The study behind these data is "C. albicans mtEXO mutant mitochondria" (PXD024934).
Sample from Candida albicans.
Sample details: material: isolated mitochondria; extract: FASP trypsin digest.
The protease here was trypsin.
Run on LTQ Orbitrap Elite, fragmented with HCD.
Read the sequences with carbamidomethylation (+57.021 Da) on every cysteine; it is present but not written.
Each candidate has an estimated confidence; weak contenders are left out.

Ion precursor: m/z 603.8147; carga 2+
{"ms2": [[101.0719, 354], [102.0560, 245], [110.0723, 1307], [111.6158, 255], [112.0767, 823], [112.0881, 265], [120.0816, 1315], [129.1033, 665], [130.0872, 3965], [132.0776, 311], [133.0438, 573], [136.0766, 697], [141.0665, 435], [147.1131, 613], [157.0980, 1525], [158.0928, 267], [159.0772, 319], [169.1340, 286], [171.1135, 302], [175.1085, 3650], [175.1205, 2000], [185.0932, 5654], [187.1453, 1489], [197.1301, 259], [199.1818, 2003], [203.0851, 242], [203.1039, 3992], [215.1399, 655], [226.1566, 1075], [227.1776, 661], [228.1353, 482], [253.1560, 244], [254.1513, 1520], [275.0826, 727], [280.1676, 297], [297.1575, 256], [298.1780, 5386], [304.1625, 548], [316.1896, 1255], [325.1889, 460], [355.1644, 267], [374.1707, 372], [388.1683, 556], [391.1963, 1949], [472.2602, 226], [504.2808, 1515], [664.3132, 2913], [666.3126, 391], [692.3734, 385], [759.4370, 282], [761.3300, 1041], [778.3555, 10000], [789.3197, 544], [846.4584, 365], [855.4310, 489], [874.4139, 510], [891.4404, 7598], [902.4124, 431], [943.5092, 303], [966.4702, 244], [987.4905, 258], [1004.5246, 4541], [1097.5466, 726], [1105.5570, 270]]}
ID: TTLLNCLSER, probability 99%
PTMs: only the fixed ones
Elemental formula: C49H87N15O18S
Calculated monoisotopic mass: 1205.6074 Da
Precursor error: +6.1 ppm
Marked peaks: 778.3555 [y6] | 891.4404 [y7] | 185.0932 [b2-H2O] | 298.1780 [b3-H2O] | 1004.5246 [y8] | 203.1039 [b2] | 175.1085 [a2] | 664.3132 [y5] | 199.1818 [internal LL-CO] | 175.1205 [y1] | 391.1963 [y3] | 504.2808 [y4] | 187.1453 [internal TL-CO] | 316.1896 [b3] | 761.3300 [y6-NH3] | 275.0826 [internal NC] | 227.1776 [internal LL] | 215.1399 [internal TL] | 133.0438 [imm C(cam)] | 388.1683 [internal LNC] | 304.1625 [y2] | 874.4139 [y7-NH3] | 228.1353 [internal LN] | 374.1707 [y3-NH3] | 158.0928 [y1-NH3] | 112.0881 [imm R-NH3] | 197.1301 [internal TL-H2O] | 987.4905 [y8-NH3] | 102.0560 [imm E]